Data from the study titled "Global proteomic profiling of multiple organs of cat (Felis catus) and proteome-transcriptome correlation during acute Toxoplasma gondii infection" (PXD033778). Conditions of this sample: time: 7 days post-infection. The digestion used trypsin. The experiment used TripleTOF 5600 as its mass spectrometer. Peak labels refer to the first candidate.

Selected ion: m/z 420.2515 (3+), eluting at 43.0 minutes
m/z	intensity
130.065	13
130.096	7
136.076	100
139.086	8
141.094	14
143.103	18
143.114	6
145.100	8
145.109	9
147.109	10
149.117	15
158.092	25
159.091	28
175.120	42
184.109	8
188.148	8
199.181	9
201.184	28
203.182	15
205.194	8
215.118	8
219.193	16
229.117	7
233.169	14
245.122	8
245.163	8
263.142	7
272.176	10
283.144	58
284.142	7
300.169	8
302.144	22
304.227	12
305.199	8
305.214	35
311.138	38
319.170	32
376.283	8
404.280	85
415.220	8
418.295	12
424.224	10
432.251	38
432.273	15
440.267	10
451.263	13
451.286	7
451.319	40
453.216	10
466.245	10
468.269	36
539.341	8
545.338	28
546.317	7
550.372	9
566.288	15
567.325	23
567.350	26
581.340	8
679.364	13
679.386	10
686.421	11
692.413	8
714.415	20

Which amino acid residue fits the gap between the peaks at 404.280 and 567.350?
They sit 163.070 apart, and that matches tyrosine (Y) (residue mass 163.063).

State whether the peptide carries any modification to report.
Yes, the peptide has an iTRAQ 8-plex tag on the N-terminus.

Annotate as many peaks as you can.
y1 +R = 175.120 | y3 +GS = 319.170 | y4 +I = 432.251 | y5 +L = 545.338 | y6 +F = 692.413 | b1 +[iTRAQ8plex]-V = 404.280 | b2 +Y = 567.350 | b3 +F = 714.415 | y1-NH3 = 158.092 | y2-NH3 = 245.122 | y3-NH3 = 302.144 | a1 = 376.283 | a2 = 539.341 | a3 = 686.421 | int. YFL = 424.224 | imm Y = 136.076 | cleaved tag = 305.214

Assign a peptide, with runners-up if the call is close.
1. [iTRAQ8plex]-VYFLIGSR, 0.99

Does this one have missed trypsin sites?
None were missed.

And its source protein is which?
Olfactomedin-like domain-containing protein (OLFML1, A0ABI7ZG61), residues 229 to 236.

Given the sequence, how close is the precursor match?
A theoretical m/z of 420.2535 puts the error at -4.9 ppm.